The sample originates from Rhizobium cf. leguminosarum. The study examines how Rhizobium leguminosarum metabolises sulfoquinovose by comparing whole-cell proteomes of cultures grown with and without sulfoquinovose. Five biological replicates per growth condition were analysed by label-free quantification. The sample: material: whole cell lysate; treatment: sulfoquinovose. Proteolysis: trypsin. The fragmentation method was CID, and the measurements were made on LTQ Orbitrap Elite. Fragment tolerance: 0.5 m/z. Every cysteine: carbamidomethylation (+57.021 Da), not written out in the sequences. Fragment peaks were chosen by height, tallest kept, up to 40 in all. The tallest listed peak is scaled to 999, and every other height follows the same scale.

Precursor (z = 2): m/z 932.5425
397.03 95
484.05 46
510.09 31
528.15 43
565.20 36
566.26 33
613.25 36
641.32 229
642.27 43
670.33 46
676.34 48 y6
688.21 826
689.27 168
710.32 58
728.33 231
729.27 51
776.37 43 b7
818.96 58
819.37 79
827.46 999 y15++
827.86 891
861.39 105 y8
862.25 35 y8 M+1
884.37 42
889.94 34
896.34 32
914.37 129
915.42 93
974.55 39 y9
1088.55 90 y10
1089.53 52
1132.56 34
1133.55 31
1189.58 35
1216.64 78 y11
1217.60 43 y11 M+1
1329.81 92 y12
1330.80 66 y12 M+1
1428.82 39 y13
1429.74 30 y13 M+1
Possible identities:
* PIPQVLQNINAFLLGAR (prob. 0.99)
Modified residues: none | Elemental formula: C86H142N24O22 | Calculated mass: 1863.0731 Da | Order not fixed by the main ion series: P1-I2, P3-Q4, N10-A11, F12-R17